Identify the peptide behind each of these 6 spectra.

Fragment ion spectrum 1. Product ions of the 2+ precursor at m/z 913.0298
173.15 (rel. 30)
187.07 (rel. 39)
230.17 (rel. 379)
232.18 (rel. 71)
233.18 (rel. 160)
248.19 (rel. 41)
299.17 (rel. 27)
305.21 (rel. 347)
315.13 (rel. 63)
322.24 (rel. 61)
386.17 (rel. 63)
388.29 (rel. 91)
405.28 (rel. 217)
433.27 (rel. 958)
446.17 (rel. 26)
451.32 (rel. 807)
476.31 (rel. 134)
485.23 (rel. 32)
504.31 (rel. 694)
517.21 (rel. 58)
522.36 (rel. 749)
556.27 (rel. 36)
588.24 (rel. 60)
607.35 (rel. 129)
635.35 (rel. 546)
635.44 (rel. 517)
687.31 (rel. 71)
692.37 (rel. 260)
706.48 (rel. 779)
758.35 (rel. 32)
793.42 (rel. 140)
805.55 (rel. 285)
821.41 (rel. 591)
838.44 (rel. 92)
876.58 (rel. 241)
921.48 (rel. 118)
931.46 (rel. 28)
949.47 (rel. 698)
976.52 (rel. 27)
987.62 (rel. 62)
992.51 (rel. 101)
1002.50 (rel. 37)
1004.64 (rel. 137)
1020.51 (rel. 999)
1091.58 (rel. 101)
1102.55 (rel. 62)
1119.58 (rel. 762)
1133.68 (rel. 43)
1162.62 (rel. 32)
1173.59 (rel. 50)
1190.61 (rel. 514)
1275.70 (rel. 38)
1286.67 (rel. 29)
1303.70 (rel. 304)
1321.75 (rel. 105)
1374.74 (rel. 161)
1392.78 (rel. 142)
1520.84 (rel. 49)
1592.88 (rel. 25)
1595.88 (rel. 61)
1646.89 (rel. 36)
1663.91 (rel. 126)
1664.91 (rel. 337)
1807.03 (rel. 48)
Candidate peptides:
* (tmtpro)-QAMGEQAVALAK(tmtpro) (high)
Formula: C67[13C]14H139N17[15N]4O23S | Matched intensity: 86% | Order not fixed by the main ion series: none
Peak identities: 187.07 int. GE | 299.17 int. QAV | 305.21 whole tag | 315.13 int. GEQ | 386.17 int. GEQA | 405.28 a_1 | 433.27 b_1 | 446.17 int. MGEQ | 451.32 y_1 | 476.31 a_2 | 504.31 b_2 | 522.36 y_2 | 607.35 a_3 | 635.35 b_3 | 635.44 y_3 | 692.37 b_4 | 706.48 y_4 | 793.42 a_5 | 805.55 y_5 | 821.41 b_5 | 876.58 y_6 | 921.48 a_6 | 931.46 b_6-H2O | 949.47 b_6 | 987.62 y_7-NH3 | 992.51 a_7 | 1002.50 b_7-H2O | 1004.64 y_7 | 1020.51 b_7 | 1091.58 a_8 | 1102.55 b_8-NH3 | 1119.58 b_8 | 1133.68 y_8 | 1162.62 a_9 | 1173.59 b_9-NH3 | 1190.61 b_9 | 1275.70 a_10 | 1286.67 b_10-NH3 | 1303.70 b_10 | 1321.75 y_10 | 1374.74 b_11 | 1392.78 y_11

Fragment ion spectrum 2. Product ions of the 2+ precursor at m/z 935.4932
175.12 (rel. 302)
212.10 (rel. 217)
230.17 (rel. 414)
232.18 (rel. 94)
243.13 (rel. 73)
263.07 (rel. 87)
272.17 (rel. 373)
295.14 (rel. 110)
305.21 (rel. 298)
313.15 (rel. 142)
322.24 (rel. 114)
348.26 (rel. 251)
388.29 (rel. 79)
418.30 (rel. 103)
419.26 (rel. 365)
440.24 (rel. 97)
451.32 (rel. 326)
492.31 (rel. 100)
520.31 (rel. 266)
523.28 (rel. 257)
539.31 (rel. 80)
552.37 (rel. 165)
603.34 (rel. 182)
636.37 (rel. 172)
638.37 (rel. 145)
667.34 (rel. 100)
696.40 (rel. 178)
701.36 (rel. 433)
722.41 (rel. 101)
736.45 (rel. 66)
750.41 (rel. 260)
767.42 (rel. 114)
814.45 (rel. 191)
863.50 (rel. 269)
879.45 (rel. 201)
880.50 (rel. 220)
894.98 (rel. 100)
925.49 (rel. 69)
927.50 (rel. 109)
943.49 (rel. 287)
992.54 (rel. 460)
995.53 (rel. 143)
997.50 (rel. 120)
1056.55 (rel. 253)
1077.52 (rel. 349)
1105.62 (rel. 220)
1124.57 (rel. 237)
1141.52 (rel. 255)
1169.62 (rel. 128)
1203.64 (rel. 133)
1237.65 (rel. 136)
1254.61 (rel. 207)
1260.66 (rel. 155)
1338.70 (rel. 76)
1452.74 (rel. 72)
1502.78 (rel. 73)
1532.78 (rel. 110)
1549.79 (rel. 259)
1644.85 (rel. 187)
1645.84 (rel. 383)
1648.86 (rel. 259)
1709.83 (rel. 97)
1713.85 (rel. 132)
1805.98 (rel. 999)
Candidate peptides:
* [+304.2071]-NTM[+15.9949]FLEIC[+45.9877]TK[+304.2071] (fairly high)
Peak identities: 305.21 whole tag | 419.26 b_1 | 451.32 y_1 | 492.31 a_2 | 520.31 b_2 | 552.37 y_2 | 603.34 b_3-CH4SO | 667.34 b_3 | 701.36 y_3 | 750.41 b_4-CH4SO | 814.45 y_4 | 863.50 b_5-CH4SO | 925.49 y_5-H2O | 927.50 b_5 | 943.49 y_5 | 992.54 b_6-CH4SO | 1056.55 b_6 | 1105.62 b_7-CH4SO | 1169.62 b_7 | 1203.64 y_7 | 1254.61 b_8-CH4SO

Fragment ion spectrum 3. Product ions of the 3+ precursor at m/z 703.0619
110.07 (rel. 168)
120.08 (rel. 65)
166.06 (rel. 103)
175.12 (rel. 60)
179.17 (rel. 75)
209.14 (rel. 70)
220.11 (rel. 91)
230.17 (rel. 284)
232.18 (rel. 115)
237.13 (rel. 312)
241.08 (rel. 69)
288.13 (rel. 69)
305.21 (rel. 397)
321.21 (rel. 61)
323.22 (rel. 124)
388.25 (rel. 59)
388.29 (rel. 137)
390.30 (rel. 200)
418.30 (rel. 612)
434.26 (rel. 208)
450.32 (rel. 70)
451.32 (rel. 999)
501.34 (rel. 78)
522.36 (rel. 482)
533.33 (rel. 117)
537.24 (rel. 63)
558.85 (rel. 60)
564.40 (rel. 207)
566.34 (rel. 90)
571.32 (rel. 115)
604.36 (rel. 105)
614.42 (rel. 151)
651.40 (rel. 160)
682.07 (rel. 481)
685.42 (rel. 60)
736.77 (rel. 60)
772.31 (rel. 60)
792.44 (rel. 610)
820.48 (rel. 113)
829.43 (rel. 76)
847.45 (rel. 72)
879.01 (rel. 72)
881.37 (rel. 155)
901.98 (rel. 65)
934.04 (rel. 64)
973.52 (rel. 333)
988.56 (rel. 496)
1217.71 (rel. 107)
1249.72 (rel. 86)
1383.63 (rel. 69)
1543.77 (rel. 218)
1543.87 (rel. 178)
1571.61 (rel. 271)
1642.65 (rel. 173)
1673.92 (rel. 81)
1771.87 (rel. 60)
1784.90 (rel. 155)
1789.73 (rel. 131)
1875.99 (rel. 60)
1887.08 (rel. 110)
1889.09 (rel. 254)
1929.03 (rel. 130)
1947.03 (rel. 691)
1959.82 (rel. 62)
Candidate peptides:
* [+304.2071]-EVAENC[+45.9877]K[+304.2071]DIK[+304.2071] (fairly high)
Peak identities: 305.21 whole tag | 434.26 b_1 | 451.32 y_1 | 533.33 b_2 | 564.40 y_2 | 604.36 b_3 | 829.43 b_5-H2O | 847.45 b_5 | 1543.77 b_8 | 1673.92 y_9

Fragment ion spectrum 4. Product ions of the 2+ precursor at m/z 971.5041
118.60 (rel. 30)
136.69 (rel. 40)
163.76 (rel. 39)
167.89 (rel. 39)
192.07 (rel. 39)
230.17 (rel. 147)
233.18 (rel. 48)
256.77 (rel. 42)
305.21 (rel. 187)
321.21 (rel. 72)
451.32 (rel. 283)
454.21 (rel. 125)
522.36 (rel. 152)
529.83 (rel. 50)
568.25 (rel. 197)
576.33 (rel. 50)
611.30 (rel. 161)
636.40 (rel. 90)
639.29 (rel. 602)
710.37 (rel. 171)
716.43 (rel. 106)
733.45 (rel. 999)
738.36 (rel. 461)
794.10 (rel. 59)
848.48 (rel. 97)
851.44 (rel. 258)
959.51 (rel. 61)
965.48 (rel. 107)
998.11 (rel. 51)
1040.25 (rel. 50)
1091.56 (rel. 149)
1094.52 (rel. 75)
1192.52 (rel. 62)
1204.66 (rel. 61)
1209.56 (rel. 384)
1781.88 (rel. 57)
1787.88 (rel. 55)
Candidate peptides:
* [+304.2071]-C[+45.9877]NAVINEDPNAK[+304.2071] (fairly high)
Peak identities: 305.21 whole tag | 451.32 y_1 | 454.21 b_1 | 522.36 y_2 | 568.25 b_2 | 611.30 a_3 | 636.40 y_3 | 639.29 b_3 | 710.37 a_4 | 716.43 y_4-NH3 | 733.45 y_4 | 738.36 b_4 | 848.48 y_5 | 851.44 b_5 | 959.51 y_6-H2O | 965.48 b_6 | 1091.56 y_7 | 1192.52 b_8-NH3 | 1204.66 y_8 | 1209.56 b_8

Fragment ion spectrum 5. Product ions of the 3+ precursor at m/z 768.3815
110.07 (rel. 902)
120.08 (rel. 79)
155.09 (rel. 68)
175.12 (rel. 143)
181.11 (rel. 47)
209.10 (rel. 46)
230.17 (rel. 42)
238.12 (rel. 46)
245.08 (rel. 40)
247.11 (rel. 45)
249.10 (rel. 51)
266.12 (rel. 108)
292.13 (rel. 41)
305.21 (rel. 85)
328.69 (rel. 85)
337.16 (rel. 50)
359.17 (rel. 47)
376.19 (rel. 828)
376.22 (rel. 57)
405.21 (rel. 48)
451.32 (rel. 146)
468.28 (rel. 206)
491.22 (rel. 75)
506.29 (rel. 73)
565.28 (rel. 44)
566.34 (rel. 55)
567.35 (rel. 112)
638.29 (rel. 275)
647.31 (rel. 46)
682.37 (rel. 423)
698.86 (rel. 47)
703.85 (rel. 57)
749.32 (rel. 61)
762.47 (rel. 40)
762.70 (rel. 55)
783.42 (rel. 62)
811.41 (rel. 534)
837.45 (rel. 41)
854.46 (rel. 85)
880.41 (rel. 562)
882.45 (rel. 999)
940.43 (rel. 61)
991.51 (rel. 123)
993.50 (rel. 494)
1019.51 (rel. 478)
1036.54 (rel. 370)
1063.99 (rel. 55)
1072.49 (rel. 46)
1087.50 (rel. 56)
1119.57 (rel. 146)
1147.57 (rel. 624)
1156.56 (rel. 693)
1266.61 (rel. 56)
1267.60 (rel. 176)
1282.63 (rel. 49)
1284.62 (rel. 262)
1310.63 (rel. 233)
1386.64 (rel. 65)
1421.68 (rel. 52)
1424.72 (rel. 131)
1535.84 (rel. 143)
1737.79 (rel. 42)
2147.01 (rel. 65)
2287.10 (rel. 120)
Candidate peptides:
* (tmtpro)-YVDEAHQYILEFDGGSR (high)
Formula: C97[13C]7H152N24[15N]2O33 | Matched intensity: 83% | Order not fixed by the main ion series: L10-E11, G14-S16
Peak identities: 110.07 imm. H | 120.08 imm. F | 175.12 y_1 | 181.11 int. AH-CO | 209.10 int. AH | 245.08 int. DE | 266.12 int. HQ | 292.13 int. QY | 305.21 whole tag | 337.16 int. AHQ | 359.17 y_4-NH3 | 376.19 y_4 | 405.21 int. QYI | 468.28 b_1 | 491.22 y_5 | 565.28 b_7-H2O++ | 567.35 b_2 | 638.29 y_6 | 647.31 b_8-NH3++ | 682.37 b_3 | 703.85 b_9-NH3++ | 749.32 y_7-H2O | 762.70 prec-NH3+++ | 783.42 a_4 | 811.41 b_4 | 854.46 a_5 | 880.41 y_8 | 882.45 b_5 | 991.51 a_6 | 993.50 y_9 | 1019.51 b_6 | 1119.57 a_7 | 1147.57 b_7 | 1156.56 y_10 | 1266.61 y_11-H2O | 1267.60 y_11-NH3 | 1282.63 a_8 | 1284.62 y_11 | 1310.63 b_8 | 1421.68 y_12

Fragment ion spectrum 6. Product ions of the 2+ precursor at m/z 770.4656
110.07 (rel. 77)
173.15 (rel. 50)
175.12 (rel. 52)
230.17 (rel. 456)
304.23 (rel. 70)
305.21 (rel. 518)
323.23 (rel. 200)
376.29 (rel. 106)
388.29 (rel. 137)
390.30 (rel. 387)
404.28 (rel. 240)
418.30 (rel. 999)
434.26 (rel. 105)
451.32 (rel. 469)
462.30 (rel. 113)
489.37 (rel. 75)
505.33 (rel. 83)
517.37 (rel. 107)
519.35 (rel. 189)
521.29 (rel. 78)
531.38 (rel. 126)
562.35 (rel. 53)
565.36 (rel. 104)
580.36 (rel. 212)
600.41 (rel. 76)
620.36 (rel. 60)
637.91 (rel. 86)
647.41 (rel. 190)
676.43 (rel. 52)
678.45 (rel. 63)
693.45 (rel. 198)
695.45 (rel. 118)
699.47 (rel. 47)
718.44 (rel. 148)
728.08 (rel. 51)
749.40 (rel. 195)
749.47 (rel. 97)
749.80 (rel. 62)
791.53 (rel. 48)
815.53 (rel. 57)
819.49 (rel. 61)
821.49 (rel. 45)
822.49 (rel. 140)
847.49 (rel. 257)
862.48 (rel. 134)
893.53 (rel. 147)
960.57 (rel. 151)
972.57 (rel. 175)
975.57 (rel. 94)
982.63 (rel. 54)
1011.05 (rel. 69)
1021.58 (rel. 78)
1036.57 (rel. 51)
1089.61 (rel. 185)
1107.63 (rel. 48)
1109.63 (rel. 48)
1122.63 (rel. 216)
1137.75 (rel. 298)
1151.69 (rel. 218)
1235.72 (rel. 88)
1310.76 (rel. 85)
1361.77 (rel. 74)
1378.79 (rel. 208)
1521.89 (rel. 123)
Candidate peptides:
* (tmtpro)-LTQAELEK(tmtpro) (high)
Formula: C56[13C]14H120N12[15N]4O21 | Matched intensity: 48% | Order not fixed by the main ion series: none
Peak identities: 305.21 whole tag | 390.30 a_1 | 418.30 b_1 | 451.32 y_1 | 519.35 b_2 | 562.35 y_2-H2O | 580.36 y_2 | 647.41 b_3 | 693.45 y_3 | 718.44 b_4 | 819.49 a_5 | 822.49 y_4 | 847.49 b_5 | 893.53 y_5 | 960.57 b_6 | 1021.58 y_6 | 1089.61 b_7 | 1122.63 y_7

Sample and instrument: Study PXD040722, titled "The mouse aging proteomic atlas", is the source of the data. The material is from Mus musculus. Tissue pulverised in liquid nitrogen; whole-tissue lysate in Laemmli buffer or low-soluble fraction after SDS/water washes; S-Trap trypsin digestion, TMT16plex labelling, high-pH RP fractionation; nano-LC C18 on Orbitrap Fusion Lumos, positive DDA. Proteolysis: trypsin. Analysis was carried out on Orbitrap Fusion Lumos.